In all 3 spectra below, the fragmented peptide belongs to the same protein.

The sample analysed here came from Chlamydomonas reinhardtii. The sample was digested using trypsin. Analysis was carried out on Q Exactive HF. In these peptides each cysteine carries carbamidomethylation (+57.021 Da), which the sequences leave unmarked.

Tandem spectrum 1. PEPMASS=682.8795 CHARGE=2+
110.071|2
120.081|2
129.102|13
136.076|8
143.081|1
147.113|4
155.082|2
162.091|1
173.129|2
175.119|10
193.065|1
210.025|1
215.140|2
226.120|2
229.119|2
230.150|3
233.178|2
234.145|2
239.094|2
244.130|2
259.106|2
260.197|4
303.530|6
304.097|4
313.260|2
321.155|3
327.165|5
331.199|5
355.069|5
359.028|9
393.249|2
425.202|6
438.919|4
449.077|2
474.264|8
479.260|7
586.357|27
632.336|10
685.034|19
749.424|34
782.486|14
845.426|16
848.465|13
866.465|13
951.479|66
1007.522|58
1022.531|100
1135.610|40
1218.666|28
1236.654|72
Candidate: KTIASDGIAGLYR, 99%
Identified fragments:
y1	175.12
y7	749.42
y9	951.48
y10	1022.53
y11	1135.61
y12	1236.65
b2	230.15
y2-NH3	321.16
y12-H2O	1218.67
TI internal	215.14
Imm-Y	136.08

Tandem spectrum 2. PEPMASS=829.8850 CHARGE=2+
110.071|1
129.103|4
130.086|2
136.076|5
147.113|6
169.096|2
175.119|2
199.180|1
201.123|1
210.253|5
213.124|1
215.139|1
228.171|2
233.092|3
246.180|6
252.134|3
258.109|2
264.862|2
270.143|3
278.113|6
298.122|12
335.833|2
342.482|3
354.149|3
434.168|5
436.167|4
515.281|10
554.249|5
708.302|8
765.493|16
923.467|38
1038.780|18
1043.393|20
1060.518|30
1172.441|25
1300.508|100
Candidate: YNSSFHCFQEIVK, 99%
Identified fragments:
y1	147.11
y2	246.18
y7	923.47
y8	1060.52
b2	278.11
b8	1043.39
b10	1300.51
y1-H2O	129.10
y1-NH3	130.09
y2-H2O	228.17
b4-H2O	434.17
QE internal	258.11
CFQ internal	436.17
Imm-H	110.07
Imm-Y	136.08

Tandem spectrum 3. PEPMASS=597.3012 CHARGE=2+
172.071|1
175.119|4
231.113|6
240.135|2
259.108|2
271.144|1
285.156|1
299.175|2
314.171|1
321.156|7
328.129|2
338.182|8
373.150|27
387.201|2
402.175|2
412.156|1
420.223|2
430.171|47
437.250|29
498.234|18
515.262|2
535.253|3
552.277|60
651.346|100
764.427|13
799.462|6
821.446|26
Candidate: [-17.0265]-QFNGLVDVYR, 99%
Identified fragments:
y1	175.12
y2	338.18
y3	437.25
y4	552.28
y5	651.35
y6	764.43
y7	821.45
b2	259.11
b3	373.15
b4	430.17
y2-NH3	321.16
y3-NH3	420.22
y4-NH3	535.25
a2	231.11
a4	402.18
NG internal	172.07
NGL internal	285.16
VDV internal	314.17

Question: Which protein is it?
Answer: ADP,ATP carrier protein (ABT, P27080).

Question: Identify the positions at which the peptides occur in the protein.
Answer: QFNGLVDVYR (155-164), KTIASDGIAGLYR (165-177), YNSSFHCFQEIVK (251-263).

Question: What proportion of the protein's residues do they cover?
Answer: They account for 36 of the protein's 308 residues (12%).